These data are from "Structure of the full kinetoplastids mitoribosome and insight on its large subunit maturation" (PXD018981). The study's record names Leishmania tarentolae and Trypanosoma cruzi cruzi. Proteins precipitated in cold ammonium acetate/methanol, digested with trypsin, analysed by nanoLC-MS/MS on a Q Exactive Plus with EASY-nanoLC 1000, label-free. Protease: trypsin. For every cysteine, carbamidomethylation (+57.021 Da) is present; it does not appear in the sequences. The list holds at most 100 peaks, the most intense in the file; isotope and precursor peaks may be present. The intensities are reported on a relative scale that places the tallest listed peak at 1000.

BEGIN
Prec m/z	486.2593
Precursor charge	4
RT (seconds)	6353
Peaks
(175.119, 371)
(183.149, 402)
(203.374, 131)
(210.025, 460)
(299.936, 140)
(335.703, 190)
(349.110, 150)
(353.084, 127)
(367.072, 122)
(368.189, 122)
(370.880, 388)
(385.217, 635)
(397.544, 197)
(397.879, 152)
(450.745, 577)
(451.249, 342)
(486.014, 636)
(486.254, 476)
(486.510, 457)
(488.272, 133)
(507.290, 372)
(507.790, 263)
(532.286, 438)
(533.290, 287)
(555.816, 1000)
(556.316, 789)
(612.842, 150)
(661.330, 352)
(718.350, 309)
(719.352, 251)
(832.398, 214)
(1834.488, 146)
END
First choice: RLDFEGNPLTELPERR, almost certain, 99%
Formula: C84H136N26O27; Calculated mass: 1941.0068 Da; Error: +0.7 ppm; Share of listed intensity explained: 65%; Bonds covered: 9 of 15; Precursor neutral mass: 1941.008 Da
Annotation:
y1	175.119
y5 2+	335.703
y7 2+	450.745
y8 2+	507.290
y9 2+	555.816
y9 3+	370.880
y10 2+	612.842
b3	385.217
b4	532.286
b5	661.330
b6	718.350
b7	832.398
b3-NH3	368.189
y7 2+ isotope	451.249
y8 2+ isotope	507.790
b4 isotope	533.290
y9 2+ isotope	556.316
b6 isotope	719.352